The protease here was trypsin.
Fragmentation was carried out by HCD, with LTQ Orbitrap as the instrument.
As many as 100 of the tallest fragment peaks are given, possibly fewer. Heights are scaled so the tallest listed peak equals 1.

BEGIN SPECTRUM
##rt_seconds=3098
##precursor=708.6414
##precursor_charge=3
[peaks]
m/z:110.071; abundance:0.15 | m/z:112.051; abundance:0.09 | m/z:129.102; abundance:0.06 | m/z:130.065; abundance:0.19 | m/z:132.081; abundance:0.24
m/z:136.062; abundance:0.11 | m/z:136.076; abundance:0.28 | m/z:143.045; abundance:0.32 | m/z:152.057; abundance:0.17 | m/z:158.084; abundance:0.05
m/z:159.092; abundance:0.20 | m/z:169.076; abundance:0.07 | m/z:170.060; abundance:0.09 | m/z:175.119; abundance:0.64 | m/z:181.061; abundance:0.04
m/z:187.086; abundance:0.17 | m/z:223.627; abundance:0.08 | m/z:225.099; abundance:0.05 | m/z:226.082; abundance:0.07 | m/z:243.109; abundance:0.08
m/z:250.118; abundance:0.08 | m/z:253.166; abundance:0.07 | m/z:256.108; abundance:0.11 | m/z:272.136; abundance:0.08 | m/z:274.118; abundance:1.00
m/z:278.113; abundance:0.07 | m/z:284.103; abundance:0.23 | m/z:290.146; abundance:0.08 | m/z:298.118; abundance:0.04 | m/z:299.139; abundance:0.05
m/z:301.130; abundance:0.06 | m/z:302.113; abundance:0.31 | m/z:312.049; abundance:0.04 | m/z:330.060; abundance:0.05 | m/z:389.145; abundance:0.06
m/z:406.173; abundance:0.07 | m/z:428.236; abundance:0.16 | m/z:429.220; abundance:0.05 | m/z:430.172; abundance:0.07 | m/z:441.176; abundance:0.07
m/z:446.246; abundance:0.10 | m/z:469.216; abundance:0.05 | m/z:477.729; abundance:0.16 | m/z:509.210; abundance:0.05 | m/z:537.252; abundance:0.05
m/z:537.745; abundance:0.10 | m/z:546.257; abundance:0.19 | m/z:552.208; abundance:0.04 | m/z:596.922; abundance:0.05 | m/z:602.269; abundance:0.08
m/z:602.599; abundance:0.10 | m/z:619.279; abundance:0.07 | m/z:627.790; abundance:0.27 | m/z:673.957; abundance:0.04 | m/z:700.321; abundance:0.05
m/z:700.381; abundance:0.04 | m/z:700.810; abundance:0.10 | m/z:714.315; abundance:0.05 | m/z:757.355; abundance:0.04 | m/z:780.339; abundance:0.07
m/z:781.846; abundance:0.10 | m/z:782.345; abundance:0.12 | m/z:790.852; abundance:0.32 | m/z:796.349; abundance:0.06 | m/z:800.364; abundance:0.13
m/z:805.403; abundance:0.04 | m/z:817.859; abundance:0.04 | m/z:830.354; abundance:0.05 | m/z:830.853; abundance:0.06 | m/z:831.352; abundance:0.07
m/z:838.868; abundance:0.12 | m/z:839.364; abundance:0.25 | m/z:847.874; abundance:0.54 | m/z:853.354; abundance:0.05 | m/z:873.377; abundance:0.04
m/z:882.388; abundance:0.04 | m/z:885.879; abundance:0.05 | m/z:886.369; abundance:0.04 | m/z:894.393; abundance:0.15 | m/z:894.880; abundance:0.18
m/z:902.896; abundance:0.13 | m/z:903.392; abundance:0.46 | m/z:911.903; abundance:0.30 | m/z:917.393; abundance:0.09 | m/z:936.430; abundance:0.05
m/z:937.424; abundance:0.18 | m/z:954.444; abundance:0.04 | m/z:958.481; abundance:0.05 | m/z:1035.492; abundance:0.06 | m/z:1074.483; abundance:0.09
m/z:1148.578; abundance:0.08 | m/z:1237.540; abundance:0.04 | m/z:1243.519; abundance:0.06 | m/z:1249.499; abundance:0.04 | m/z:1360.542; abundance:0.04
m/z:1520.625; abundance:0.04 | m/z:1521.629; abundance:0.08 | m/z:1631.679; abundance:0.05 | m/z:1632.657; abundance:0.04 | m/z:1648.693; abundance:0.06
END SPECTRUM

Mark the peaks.
175.119 y1
290.146 y2
446.246 y3
223.627 y3++
954.444 y7
477.729 y7++
546.257 y8++
627.790 y9++
790.852 y11++
847.874 y12++
911.903 y13++
302.113 b2
430.172 b3
272.136 y2-H2O
428.236 y3-H2O
429.220 y3-NH3
800.364 y6-NH3
936.430 y7-H2O
937.424 y7-NH3
469.216 y7-NH3++
1074.483 y8-NH3
537.252 y8-H2O++
537.745 y8-NH3++
1237.540 y9-NH3
619.279 y9-NH3++
700.321 y10-H2O++
700.810 y10-NH3++
781.846 y11-H2O++
782.345 y11-NH3++
838.868 y12-H2O++
839.364 y12-NH3++
902.896 y13-H2O++
903.392 y13-NH3++
284.103 b2-H2O
274.118 a2
243.109 int. QN
250.118 int. NY-CO
278.113 int. NY
301.130 int. YH
406.173 int. QNY
441.176 int. NYY
509.210 int. HQQD
110.071 imm. H
136.076 imm. Y
159.092 imm. W

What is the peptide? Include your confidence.
DWQNYYYHHQQDRDR
Confidence: high
Likely also present: LRITESEEVVSR, 2+, precursor 709.39. Ions: y7 805.403, b8 958.481, y9 1035.492, y10 1148.578